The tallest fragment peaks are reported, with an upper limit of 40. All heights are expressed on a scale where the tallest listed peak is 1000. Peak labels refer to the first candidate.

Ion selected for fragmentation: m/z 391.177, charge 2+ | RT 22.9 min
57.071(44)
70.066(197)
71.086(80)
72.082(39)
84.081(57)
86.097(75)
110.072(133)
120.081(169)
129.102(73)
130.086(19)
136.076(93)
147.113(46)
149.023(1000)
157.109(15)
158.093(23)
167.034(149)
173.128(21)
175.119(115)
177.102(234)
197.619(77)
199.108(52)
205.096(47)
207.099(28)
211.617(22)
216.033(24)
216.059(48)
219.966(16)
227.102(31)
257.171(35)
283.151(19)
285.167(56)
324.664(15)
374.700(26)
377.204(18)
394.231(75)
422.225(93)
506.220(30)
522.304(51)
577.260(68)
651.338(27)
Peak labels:
175.119 y_1 +R
506.220 y_4 +DSE
577.260 y_5 +A
205.096 b_2 +GF
157.109 y_1-H2O
158.093 y_1-NH3
177.102 a_2
120.081 Imm-F
Peptide matches: {"GFADSER": 0.90}
Molecular formula: C32H48N10O13
Share of listed intensity explained: 20%
Bonds covered: 3 of 6
Organism: Mus musculus
Measured neutral mass: 780.339 Da
Residues the ladder does not order: G1-F2, D4-E6

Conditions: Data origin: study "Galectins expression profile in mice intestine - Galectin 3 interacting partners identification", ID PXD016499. Taxonomy: Mus musculus. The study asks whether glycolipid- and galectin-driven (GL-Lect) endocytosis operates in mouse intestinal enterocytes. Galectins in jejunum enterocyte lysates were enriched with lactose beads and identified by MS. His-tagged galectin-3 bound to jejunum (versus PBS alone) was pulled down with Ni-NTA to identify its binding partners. Conditions of this sample: strain: C57BL/6; material: jejunum enterocytes. The proteins had been digested by trypsin. The fragments were produced by HCD.